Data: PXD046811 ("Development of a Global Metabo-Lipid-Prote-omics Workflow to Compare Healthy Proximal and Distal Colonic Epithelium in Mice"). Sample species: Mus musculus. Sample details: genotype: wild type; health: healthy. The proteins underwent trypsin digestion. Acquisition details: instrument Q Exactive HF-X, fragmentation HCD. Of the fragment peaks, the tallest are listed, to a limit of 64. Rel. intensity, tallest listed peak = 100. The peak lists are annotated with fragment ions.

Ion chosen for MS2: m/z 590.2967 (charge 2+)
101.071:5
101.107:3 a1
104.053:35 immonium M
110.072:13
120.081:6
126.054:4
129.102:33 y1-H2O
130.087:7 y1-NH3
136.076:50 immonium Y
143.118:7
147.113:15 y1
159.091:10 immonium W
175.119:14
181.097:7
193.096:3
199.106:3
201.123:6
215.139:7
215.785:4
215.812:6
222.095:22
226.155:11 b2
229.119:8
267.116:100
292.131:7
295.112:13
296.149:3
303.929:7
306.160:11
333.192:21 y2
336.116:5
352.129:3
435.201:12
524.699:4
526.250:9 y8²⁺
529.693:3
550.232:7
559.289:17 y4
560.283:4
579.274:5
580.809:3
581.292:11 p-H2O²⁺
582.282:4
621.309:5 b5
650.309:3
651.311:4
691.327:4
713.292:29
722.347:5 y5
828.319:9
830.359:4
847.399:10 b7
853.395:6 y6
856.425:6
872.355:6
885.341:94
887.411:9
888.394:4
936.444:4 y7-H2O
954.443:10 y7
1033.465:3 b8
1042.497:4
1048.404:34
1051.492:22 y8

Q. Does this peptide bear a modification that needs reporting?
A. No reportable modification.

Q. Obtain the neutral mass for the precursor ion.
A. Subtract 1.00728 from the m/z and multiply the result by 2: 1178.579 Da.

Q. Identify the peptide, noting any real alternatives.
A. KPTMYPEWK (very strong, 99%)
Apparently also in the isolation window: MYGDYDEMR [z=2] - y1 175.12, b2 295.11, y2 306.16, y3 435.20, y4 550.23, y5 713.29, y6 828.32, y7 885.34, y8 1048.40